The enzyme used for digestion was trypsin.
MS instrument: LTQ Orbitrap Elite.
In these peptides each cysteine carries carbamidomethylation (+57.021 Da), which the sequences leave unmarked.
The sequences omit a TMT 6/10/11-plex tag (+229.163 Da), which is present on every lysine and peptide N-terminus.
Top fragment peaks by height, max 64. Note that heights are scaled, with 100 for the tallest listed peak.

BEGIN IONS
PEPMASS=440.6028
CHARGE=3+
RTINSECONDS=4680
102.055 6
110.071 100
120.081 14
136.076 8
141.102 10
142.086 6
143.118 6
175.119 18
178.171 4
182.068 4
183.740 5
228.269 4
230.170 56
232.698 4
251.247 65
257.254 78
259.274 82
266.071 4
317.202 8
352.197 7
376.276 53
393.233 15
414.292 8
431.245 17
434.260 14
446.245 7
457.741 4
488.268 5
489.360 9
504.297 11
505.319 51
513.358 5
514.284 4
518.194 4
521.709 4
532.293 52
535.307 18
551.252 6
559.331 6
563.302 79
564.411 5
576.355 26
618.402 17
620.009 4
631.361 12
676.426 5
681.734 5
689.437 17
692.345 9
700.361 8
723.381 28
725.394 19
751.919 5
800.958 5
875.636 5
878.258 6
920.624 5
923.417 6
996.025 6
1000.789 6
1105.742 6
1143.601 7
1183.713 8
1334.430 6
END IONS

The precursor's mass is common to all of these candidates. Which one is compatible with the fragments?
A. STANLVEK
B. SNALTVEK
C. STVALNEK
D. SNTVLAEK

D, SNTVLAEK. Compare the matched b and y ions: 3 for A, 4 for B, 3 for C and 8 for D.

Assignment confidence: 99%
Peaks accounted for: {"imm(E)": 102.06, "tag ion": 230.17, "b1": 317.20, "y1": 376.28, "b2": 431.25, "a3": 504.30, "y2": 505.32, "b3-H2O": 514.28, "b3": 532.29, "y3-NH3": 559.33, "y3": 576.36, "b4": 631.36, "y4": 689.44}